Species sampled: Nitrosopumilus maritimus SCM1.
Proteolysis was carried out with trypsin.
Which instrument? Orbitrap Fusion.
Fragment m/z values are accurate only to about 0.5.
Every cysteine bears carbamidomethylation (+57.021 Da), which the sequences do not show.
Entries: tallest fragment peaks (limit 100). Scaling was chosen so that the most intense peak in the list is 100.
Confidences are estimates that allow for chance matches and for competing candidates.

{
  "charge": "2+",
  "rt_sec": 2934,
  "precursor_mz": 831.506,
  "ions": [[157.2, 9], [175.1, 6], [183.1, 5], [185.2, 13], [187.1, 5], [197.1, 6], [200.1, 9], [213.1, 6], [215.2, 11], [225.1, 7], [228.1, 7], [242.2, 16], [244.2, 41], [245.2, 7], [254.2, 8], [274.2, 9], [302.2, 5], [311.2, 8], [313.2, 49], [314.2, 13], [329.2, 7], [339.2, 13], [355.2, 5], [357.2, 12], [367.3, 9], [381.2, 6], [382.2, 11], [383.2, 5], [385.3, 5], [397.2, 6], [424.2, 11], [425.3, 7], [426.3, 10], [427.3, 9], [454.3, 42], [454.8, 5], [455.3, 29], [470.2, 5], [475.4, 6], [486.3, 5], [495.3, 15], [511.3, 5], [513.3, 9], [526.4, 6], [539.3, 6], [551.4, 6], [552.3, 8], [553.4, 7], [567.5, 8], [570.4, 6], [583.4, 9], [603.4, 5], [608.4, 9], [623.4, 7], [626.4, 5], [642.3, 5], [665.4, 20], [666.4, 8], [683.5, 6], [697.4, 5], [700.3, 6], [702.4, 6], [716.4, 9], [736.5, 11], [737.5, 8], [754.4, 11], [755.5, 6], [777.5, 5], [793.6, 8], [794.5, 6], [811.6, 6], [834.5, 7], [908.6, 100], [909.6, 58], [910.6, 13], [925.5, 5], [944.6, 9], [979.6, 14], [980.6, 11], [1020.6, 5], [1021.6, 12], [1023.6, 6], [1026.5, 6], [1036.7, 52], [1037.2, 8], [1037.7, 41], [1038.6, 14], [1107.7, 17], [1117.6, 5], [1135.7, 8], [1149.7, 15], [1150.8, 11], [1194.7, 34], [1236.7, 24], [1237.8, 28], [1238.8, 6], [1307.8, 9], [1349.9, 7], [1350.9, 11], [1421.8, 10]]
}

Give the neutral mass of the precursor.
1660.997 Da, calculated as (m/z − 1.00728) × 2.

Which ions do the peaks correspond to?
244.2 is y2 +PK, 357.2 is y3 +I, 454.3 is y4 +P, 567.5 is y5 +I, 811.6 is y7 +PF, 908.6 is y8 +P, 454.8 is y8(2+), 979.6 is y9 +A, 1036.7 is y10 +G, 1149.7 is y11 +L, 1236.7 is y12 +S, 1349.9 is y13 +L, 185.2 is b2 +AL, 313.2 is b3 +Q, 426.3 is b4 +L, 513.3 is b5 +S, 626.4 is b6 +L, 683.5 is b7 +G, 754.4 is b8 +A, 339.2 is y3-18, 697.4 is y6-17, 793.6 is y7-18, 495.3 is b5-18, 608.4 is b6-18, 665.4 is b7-18, 736.5 is b8-18, 834.5 is b9-17, 157.2 is a2, 755.5 is b8 13C, 909.6 is y8 13C, 980.6 is y9 13C, 1150.8 is y11 13C

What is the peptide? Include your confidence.
ALQLSLGAPPFIPIPK
Probability correct: 99%

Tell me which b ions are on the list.
b2, b3, b4, b5, b6, b7 and b8.

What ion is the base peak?
m/z 908.6 is labelled y8, which refers to the last 8 residues (PPFIPIPK), charge 1+.

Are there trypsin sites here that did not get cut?
None were missed.